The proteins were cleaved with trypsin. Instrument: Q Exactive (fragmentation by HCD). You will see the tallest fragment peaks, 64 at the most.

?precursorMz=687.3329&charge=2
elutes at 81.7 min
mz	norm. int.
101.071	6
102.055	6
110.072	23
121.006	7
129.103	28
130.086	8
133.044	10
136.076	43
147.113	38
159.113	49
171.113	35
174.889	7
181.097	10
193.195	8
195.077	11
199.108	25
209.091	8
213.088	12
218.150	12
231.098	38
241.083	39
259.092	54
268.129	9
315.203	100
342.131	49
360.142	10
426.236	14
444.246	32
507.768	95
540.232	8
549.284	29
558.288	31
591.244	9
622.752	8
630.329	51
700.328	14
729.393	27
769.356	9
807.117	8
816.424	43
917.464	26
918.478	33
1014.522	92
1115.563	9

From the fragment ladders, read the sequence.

Precursor m/z 687.3329, charge 2+, neutral mass 1372.651 Da.

y series from the C-terminal end, starting value H2O + H+ (19.018):
y1 147.113: +128.095 = K
y2 218.150: +71.037 = A
y3 315.203: +97.053 = P
y4 444.246: +129.043 = E
y5 630.329: +186.083 = W
y6 729.393: +99.064 = V
y7 816.424: +87.031 = S
y8 917.464: +101.040 = T
y9 1014.522: +97.058 = P
y10 1115.563: +101.041 = T
Interval from the last y ion to the full peptide (MH+): 258.10 = maybe E + E

The b series goes from the N-terminus, and its starting value is a proton (1.007):
b2 259.092: +258.085 = maybe E + E
b3 360.142: +101.050 = T

The steps fix [258.085 Da]TPTSVWEPAK, where a mass stands for residues that they leave open.

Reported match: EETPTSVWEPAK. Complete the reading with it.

258.085 = EE (calculated 258.085)
The peptide's calculated mass is 1372.651 Da.

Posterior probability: 99%
Ions assigned:
ion	m/z
a1	102.055
y1-H2O	129.103
y1-NH3	130.086
y1	147.113
TP-CO internal	171.113
TP-H2O internal	181.097
TP internal	199.108
y2	218.150
a2	231.098
b2-H2O	241.083
b2	259.092
y3	315.203
b3-H2O	342.131
b3	360.142
y4-H2O	426.236
y4	444.246
y9++	507.768
b5-H2O	540.232
y10-H2O++	549.284
y10++	558.288
y5	630.329
PTSVWE internal	700.328
y6	729.393
y7	816.424
y8	917.464
y9	1014.522
y10	1115.563